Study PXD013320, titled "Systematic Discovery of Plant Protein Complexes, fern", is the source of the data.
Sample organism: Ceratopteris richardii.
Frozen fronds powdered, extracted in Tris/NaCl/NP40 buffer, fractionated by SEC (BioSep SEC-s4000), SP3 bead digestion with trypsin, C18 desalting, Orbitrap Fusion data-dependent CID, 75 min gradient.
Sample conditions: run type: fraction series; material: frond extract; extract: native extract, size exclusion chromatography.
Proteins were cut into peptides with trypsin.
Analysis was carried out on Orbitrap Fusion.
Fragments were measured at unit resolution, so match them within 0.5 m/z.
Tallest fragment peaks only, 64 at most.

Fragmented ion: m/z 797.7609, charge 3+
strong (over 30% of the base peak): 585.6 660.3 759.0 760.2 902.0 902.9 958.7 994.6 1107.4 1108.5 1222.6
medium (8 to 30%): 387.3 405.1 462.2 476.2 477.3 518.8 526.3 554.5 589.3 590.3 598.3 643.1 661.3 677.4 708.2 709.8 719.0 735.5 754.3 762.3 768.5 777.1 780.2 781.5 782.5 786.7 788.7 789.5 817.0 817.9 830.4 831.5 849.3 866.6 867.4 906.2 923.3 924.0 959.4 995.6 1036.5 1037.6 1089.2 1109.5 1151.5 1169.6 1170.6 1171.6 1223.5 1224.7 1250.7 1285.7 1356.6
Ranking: {"NGPVLDDVLLADPEIAVAIAEEK": "probable"}
PTMs: none; Molecular formula: C106H175N25O37; Error: +1.2 ppm; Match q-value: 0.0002; Protein: glutamate synthase (ferredoxin) (KP509_38G027700, A0A8T2Q2J3); Protein's organism: Ceratopteris richardii; Neutral mass: 2390.261 Da
Annotation: 405.1 y3 +EEK, 476.2 y4 +A, 589.3 y5 +I, 660.3 y6 +A, 830.4 y8 +AV, 1169.6 y11 +PEI, 585.6 y11²⁺, 643.1 y12²⁺ +D, 1036.5 b10, 554.5 b11²⁺ +A, 1222.6 b12 +D, 781.5 b15²⁺ +PEI, 817.0 b16²⁺ +A, 866.6 b17²⁺ +V, 902.0 b18²⁺ +A, 958.7 b19²⁺ +I, 661.3 y6 M+1, 1223.5 b12 M+1